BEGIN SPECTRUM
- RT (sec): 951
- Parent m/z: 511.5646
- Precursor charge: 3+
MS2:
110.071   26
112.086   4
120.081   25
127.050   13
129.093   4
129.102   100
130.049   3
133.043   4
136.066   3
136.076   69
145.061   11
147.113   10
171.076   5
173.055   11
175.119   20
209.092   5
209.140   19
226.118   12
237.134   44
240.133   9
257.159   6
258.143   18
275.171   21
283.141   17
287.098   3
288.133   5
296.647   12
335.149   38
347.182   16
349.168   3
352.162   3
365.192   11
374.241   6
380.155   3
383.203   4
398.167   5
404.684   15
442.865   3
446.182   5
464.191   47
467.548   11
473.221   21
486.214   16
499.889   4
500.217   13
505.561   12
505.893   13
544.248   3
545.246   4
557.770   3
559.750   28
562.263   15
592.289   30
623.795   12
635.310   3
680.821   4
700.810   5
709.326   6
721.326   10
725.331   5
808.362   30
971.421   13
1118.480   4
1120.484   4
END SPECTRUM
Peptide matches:
1. N(deam)GNKFYSEKEC(cam)R | confident
Modifications: deamidation on N1 and carbamidomethylation on C11 | Monoisotopic mass: 1531.6725 Da | Error: -0.4 ppm | Measured neutral mass: 1531.672 Da | Order not fixed by the main ion series: none
Peak annotations:
Imm-R-NH3: 112.086
Imm-F: 120.081
Imm-C(cam): 133.043
Imm-Y: 136.076
a2: 145.061
b2: 173.055
y1: 175.119
int EK-H2O: 240.133
int EK: 258.143
b3: 287.098
y4-NH3²⁺: 288.133
y4²⁺: 296.647
y2: 335.149
y5-H2O²⁺: 352.162
b4-NH3: 398.167
y6²⁺: 404.684
y3-H2O: 446.182
y3: 464.191
y11³⁺: 473.221
y7²⁺: 486.214
precursor-H2O³⁺: 505.561
precursor-NH3³⁺: 505.893
b5-H2O: 544.248
y8²⁺: 559.750
b5: 562.263
y4: 592.289
y9²⁺: 623.795
y10²⁺: 680.821
y11-NH3²⁺: 700.810
y11²⁺: 709.326
y5: 721.326
b6: 725.331
y6: 808.362
y7: 971.421
y8: 1118.480

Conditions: Sample source (organism): Homo sapiens. The sample: material: urine; clinical group: healthy; extract: protein fraction (ultrafiltration retentate, digested); fraction: fraction 7-9; method: LC-MS/MS, Q Exactive. Fragmented by HCD.